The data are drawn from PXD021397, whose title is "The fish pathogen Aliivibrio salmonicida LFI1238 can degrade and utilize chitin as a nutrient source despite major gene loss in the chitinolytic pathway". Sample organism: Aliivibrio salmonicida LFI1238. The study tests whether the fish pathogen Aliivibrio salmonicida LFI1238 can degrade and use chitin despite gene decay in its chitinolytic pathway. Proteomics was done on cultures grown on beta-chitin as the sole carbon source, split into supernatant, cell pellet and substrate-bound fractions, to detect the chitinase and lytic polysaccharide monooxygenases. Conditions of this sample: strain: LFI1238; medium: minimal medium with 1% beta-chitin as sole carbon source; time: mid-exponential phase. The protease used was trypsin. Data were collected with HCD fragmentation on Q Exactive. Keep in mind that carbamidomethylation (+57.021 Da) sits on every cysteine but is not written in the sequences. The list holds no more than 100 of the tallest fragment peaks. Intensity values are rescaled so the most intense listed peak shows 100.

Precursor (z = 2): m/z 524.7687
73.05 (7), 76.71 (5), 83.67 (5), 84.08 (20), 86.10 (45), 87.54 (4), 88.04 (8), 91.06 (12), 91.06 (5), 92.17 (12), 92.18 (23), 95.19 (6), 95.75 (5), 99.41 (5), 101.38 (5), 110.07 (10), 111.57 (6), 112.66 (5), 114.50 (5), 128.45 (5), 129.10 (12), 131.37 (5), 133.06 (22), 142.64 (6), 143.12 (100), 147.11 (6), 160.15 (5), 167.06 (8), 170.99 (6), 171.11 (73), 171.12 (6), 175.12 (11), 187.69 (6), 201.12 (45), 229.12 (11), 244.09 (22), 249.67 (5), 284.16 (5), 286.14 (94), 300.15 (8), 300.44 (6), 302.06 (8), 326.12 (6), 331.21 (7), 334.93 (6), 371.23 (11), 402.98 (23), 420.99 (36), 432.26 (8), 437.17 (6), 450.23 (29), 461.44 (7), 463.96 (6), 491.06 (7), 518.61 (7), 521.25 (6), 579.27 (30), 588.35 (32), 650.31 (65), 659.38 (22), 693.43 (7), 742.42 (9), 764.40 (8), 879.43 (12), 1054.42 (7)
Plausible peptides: {"VADIAESTSR": "very strong"}
Modifications: none
Molecular formula: C42H73N13O18
Theoretical neutral mass: 1047.5197 Da
Precursor mass error: +3.0 ppm
Matched intensity: 51%
Backbone bonds with an ion: 6 of 9
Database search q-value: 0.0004
Source protein: Exported protein (VSAL_II0361, B6EQY5)
Protein's organism: Aliivibrio salmonicida
Residues whose order the peaks leave open: V1-A2, S7-S9
Ion assignments: 143.12 [a2], 286.14 [b3], 171.11 [b2], 650.31 [y6], 86.10 [immonium L/I], 201.12 [internal DI-CO], 579.27 [y5], 450.23 [y4], 229.12 [internal DI], 175.12 [y1], 88.04 [immonium D], 300.15 [internal ADI]
Looks chimeric with: DQM[+15.9949]AGVTGVR (2+, m/z 525.26): 244.09 [b2], 331.21 [y3], 432.26 [y4], 588.35 [y6], 659.38 [y7]